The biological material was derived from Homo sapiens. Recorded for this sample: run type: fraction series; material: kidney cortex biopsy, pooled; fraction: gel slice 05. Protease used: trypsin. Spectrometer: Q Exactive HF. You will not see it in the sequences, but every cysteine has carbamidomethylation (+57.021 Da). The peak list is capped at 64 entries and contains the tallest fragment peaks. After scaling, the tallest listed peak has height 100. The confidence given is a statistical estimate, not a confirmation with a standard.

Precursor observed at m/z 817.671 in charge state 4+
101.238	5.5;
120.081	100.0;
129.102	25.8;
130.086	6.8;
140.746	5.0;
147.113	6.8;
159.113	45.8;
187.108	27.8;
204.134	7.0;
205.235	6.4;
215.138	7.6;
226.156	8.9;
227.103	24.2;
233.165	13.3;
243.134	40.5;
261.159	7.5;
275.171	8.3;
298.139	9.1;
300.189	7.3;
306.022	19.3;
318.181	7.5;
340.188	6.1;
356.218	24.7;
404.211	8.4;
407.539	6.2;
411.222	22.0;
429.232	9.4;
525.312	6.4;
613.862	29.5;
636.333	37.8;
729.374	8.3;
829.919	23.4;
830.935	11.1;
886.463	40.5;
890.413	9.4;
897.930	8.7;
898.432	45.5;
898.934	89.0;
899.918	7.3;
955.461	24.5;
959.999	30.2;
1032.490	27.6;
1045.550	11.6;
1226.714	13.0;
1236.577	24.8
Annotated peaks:
mz,ion
147.113,y1+ +K
204.134,y2+ +G
275.171,y3+ +A
404.211,y4+ +E
1226.714,y11+
613.862,y11++
829.919,y15++
886.463,y16++ +L
959.999,y17++ +F
340.188,b3+ +IPE
411.222,b4+ +A
636.333,b7+ +PAG
1032.490,b11+
1236.577,b13+ +FG
129.102,y1-H2O+
130.086,y1-NH3+
187.108,y2-NH3+
215.138,internal-LE-CO
226.156,internal-PK
227.103,internal-PE
233.165,internal-LF-CO
243.134,internal-LE
261.159,internal-LF
298.139,internal-PEA
318.181,internal-FGL
120.081,imm. F
Proposed peptide: IPEAPAGPPSDFGLFLSDDDPKKGIWLEAGK
Estimated confidence: highly likely, 90%
Calculated mass: 3266.6499 Da
Bond coverage: 13 of 30
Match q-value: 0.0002
Organism: Homo sapiens
Precursor neutral mass: 3266.655 Da
Order not fixed by the main ion series: I1-E3, P5-G7, P8-D11, F12-G13, S17-D20, P21-L27